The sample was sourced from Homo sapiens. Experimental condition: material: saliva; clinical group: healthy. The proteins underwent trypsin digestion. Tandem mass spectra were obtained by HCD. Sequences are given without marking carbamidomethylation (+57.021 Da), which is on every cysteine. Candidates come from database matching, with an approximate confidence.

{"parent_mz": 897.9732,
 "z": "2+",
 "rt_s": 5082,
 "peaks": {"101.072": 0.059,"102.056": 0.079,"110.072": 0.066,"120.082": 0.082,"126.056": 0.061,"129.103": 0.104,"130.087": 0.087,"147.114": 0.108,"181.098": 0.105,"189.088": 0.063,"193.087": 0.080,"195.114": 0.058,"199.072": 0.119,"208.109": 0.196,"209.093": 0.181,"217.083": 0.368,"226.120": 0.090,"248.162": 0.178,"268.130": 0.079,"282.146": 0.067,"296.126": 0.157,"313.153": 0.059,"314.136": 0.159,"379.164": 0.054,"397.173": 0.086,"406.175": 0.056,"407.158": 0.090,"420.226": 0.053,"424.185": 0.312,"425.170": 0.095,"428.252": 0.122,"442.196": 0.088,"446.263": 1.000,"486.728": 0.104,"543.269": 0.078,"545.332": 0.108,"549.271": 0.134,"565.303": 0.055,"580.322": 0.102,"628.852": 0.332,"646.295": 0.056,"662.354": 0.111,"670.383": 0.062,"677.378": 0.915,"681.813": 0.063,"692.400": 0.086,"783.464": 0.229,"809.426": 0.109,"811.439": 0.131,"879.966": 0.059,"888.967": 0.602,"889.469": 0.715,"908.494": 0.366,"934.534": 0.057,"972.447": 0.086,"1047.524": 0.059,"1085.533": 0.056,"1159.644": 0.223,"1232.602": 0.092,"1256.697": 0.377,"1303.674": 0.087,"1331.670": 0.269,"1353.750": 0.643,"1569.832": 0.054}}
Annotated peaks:
mz,ion
446.263,y4
677.378,y12(2+)
889.469,precursor-18(2+) M+1
1353.750,y12
888.967,precursor-18(2+)
1256.697,y11
217.083,internal-SQ[+0.9840]
628.852,y11(2+)
424.185,b4-18
1331.670,b12-18
1159.644,y10
208.109,b2-18
209.093,b2-17
248.162,y2
314.136,internal-PSQ[+0.9840]
296.126,b3-17
549.271,internal-PPPQE
428.252,y4-18
199.072,internal-SQ[+0.9840]-18
662.354,internal-PPPQEI
545.332,y5
147.114,y1
129.103,y1-18
580.322,y10(2+)
425.170,b4-17
1232.602,b11-18
226.120,b2
442.196,b4
130.087,y1-17
972.447,b9-18
692.400,y6
120.082,F immonium
102.056,E immonium
189.088,internal-SQ[+0.9840]-28
101.072,a1
313.153,b3
195.114,internal-PP
934.534,y8
1085.533,b10-18
565.303,internal-PPQEI
1569.832,y14
420.226,internal-PPPQ
Top hit: QPSQ[+0.9840]PPPQEIFVPTTK
Confidence: confident, 98%
Calculated mass: 1793.9200 Da | Precursor mass error: +6.6 ppm | Bond coverage: 11 of 15 | Protein's organism: Homo sapiens | Neutral mass: 1793.932 Da | Residues whose order the peaks leave open: Q1-P2, P7-Q8, E9-I10, P13-T14